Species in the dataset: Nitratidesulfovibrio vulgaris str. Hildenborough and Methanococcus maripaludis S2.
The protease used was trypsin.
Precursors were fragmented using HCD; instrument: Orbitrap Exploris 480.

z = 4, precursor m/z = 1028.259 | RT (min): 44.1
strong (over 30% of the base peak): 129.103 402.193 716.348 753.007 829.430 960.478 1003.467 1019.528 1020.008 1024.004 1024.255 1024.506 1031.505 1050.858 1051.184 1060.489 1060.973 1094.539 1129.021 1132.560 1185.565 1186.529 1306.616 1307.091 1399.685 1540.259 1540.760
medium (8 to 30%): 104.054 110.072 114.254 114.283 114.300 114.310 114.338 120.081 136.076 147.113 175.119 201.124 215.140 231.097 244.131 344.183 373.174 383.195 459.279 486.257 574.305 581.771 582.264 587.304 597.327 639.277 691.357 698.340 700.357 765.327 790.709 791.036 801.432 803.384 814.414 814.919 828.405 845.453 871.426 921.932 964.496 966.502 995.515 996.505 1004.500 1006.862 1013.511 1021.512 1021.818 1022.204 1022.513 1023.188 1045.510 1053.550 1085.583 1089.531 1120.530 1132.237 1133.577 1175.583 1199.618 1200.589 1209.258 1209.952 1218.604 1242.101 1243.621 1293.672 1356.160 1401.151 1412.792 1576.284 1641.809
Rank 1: KDELTEIMAPALSVELIHNYTLVHDDIMDNDDQRR
Est. probability: 99%
Modifications: none
Matched intensity: 65%
Bonds covered: 25 of 34
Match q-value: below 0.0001
Source protein: Bifunctional short chain isoprenyl diphosphate synthase (idsA, Q6M172)
Location: 53-87
Species: Methanococcus maripaludis
Fragment matches: 104.054 is Imm-M; 110.072 is Imm-H; 136.076 is Imm-Y; 175.119 is y1; 201.124 is int(LS); 215.140 is int(LT); 231.097 is int(TE); 244.131 is b2; 344.183 is int(ELT); 373.174 is b3; 402.193 is y6(2+); 459.279 is y3; 486.257 is b4; 574.305 is y4; 581.771 is y9(2+); 587.304 is b5; 597.327 is int(PALSVE); 639.277 is y10(2+); 691.357 is b13-H2O(2+); 698.340 is b6-H2O; 700.357 is b13(2+); 716.348 is b6; 753.007 is y18(3+); 765.327 is y12(2+); 790.709 is y19(3+); 803.384 is y6; 814.414 is b15(2+); 814.919 is b15(2+) M+1; 828.405 is y20(3+); 829.430 is b7; 871.426 is y21(3+); 921.932 is y15(2+); 960.478 is b8; 1003.467 is y16(2+); 1013.511 is b9-H2O; 1024.004 is prec-NH3(4+); 1024.255 is prec-NH3(4+) M+1; 1024.506 is prec-NH3(4+) M+2; 1031.505 is b9; 1050.858 is y27(3+); 1051.184 is y27(3+) M+1; 1060.489 is y17(2+); 1094.539 is y28(3+); 1129.021 is y18(2+); 1132.237 is y29(3+); 1185.565 is y19(2+); 1199.618 is b11; 1242.101 is y20(2+); 1306.616 is y21(2+); 1356.160 is y22(2+); 1399.685 is y23(2+); 1540.259 is y26(2+); 1540.760 is y26(2+) M+1